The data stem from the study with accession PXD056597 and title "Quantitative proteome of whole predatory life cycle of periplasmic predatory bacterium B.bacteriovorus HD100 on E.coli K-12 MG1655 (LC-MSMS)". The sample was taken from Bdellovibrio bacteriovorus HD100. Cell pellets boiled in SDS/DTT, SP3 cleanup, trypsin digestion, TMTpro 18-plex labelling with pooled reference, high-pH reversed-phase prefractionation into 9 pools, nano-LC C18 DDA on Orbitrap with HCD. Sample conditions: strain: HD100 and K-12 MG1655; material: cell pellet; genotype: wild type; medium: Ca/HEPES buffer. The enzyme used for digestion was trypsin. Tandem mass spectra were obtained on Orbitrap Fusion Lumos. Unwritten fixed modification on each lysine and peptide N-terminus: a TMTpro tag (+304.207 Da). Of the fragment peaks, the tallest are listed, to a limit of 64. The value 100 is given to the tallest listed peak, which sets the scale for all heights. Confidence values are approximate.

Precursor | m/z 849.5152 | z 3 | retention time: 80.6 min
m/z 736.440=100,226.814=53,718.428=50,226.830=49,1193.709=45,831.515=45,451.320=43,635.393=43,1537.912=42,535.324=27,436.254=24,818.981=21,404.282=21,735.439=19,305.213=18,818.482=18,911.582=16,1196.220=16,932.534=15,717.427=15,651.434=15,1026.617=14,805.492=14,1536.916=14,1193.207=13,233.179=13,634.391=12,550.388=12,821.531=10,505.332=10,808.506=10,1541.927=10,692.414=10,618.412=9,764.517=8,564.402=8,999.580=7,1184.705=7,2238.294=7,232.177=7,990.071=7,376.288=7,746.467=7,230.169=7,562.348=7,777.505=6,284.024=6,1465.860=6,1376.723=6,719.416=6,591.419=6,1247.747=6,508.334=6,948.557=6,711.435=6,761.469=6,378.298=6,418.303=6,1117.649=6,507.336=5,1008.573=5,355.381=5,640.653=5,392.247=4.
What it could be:
  VTIQADKGVDFLTVK - near certain, 99%
Elemental formula: C98[13C]21H199N21[15N]6O32
Theoretical neutral mass: 2545.5301 Da
Mass error: -2.5 ppm
Explained intensity: 25%
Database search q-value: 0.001
Measured neutral mass: 2545.524 Da
Stretches of unproven order: A5-D6, K7-G8
Identified fragments: {"intact tag": 305.213, "a1+": 376.288, "b1+": 404.282, "y1+": 451.320, "b2+": 505.332, "y2+": 550.388, "b3+": 618.412, "y3+": 651.434, "b8++": 711.435, "b4+": 746.467, "y4+": 764.517, "b10++": 818.482, "b10++ 13C": 818.981, "y5+": 911.582, "b6+": 932.534, "b12++": 948.557, "b13-H2O++": 990.071, "y6+": 1026.617}